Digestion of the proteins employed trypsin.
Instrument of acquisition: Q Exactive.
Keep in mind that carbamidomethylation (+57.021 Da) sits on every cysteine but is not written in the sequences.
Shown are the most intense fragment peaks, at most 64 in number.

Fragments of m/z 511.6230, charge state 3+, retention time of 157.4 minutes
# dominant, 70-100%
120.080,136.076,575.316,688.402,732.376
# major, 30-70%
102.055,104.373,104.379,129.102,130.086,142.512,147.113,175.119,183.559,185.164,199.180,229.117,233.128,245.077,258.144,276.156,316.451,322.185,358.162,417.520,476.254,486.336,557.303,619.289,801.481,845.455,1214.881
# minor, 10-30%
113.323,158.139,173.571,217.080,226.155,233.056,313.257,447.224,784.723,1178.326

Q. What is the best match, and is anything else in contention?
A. KPYSVILLDEVEK
Probability: 0.99
Alternative assignments: -

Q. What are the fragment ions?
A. 102.055 imm(E) | 129.102 y1-18 | 130.086 y1-17 | 136.076 imm(Y) | 147.113 y1 | 217.080 int(DE-28) | 226.155 b2 | 229.117 int(LD) | 245.077 int(DE) | 258.144 y2-18 | 276.156 y2 | 358.162 int(LDE) | 447.224 int(PYSV) | 476.254 b4 | 557.303 b5-18 | 575.316 b5 | 619.289 y5 | 688.402 b6 | 732.376 y6 | 801.481 b7 | 845.455 y7

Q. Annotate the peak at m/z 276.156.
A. m/z: 276.156 | Ion: y2 | Description: the last 2 residues (EK), charge 1+

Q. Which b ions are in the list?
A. b2, b4, b5, b6 and b7.

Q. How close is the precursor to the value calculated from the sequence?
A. The calculated m/z comes out at 511.6239, for an error of -1.7 ppm.

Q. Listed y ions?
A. y1, y2, y5, y6 and y7.